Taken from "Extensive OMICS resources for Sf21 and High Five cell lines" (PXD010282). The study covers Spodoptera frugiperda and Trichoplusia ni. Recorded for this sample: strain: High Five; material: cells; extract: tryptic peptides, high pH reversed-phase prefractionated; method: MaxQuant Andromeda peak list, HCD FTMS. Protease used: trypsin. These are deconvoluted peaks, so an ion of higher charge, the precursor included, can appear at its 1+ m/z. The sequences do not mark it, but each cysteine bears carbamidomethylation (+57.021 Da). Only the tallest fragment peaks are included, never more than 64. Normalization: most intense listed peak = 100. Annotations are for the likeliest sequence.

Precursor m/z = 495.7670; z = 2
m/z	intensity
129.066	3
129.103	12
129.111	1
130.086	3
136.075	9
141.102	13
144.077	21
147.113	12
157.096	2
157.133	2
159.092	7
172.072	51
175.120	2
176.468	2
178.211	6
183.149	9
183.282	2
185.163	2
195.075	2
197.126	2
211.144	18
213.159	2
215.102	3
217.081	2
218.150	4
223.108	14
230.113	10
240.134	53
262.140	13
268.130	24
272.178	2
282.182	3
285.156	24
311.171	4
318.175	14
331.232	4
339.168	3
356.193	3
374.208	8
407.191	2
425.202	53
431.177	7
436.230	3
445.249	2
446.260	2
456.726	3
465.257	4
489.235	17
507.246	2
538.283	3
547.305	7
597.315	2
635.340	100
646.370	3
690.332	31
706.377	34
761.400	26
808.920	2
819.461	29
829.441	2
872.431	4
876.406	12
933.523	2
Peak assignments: 147.113 -> y1 +K, 262.140 -> y2 +D, 425.202 -> y3 +Y, 538.283 -> y4 +I, 635.340 -> y5 +P, 318.175 -> y5^2, 706.377 -> y6 +A, 819.461 -> y7 +L, 172.072 -> b1 +(carb)-Q, 285.156 -> b2 +L, 356.193 -> b3 +A, 129.103 -> y1-18, 130.086 -> y1-17, 407.191 -> y3-18, 268.130 -> b2-17, 339.168 -> b3-17, 144.077 -> a1, 183.149 -> internal PI-28, 211.144 -> internal PI, 282.182 -> internal LAP, 374.208 -> internal PIY, 489.235 -> internal PIYD, 136.075 -> imm(Y)
Proposed sequence: (carb)-QLAPIYDK
Chance of being right: 85%
Modifications: carbamylation on the N-terminus; Formula: C45H71N11O14; Calculated monoisotopic mass: 989.5182 Da; Precursor mass error: +1.3 ppm; Intensity explained: 64%; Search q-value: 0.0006; Precursor neutral mass: 989.519 Da; Order not shown by the fragments: none